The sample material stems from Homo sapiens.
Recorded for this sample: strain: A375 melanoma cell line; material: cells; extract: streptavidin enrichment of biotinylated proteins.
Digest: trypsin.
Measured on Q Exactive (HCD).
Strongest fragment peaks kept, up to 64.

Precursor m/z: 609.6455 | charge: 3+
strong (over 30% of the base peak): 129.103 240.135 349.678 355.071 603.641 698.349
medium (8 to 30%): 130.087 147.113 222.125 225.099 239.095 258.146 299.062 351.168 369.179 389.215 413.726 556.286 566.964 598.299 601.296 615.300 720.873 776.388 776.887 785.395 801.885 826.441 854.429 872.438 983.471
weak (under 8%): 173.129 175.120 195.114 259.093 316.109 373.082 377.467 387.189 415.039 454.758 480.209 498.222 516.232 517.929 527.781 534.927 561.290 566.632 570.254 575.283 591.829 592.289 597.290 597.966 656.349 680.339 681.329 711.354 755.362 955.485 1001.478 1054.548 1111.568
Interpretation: EKEEEKVEKPPDNQK
Confidence: 99%
Mods: none
Molecular formula: C77H127N21O30
Backbone bonds with an ion: 13 of 14
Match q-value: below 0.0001
Order not shown by the fragments: P11-D12
Matched peaks: 147.113 is y_1+ +K, 389.215 is y_3+ +NQ, 195.114 is y_3++, 601.296 is y_5+ +PD, 698.349 is y_6+ +P, 349.678 is y_6++, 826.441 is y_7+ +K, 413.726 is y_7++, 955.485 is y_8+ +E, 1054.548 is y_9+ +V, 527.781 is y_9++, 591.829 is y_10++ +K, 656.349 is y_11++ +E, 720.873 is y_12++ +E, 785.395 is y_13++ +E, 566.632 is y_14+++ +K, 258.146 is b_2+ +EK, 387.189 is b_3+ +E, 516.232 is b_4+ +E, 872.438 is b_7+ +EKV, 1001.478 is b_8+ +E, 776.887 is b_13++, 129.103 is y_1-H2O+, 130.087 is y_1-NH3+, 680.339 is y_6-H2O+, 681.329 is y_6-NH3+, 776.388 is y_13-H2O++, 240.135 is b_2-H2O+, 369.179 is b_3-H2O+, 498.222 is b_4-H2O+, 755.362 is b_6-H2O+, 854.429 is b_7-H2O+, 983.471 is b_8-H2O+, 1111.568 is b_9-H2O+, 556.286 is b_9-H2O++, 603.641 is p-H2O+++, 259.093 is internal-EE, 566.964 is y_14+++ 13C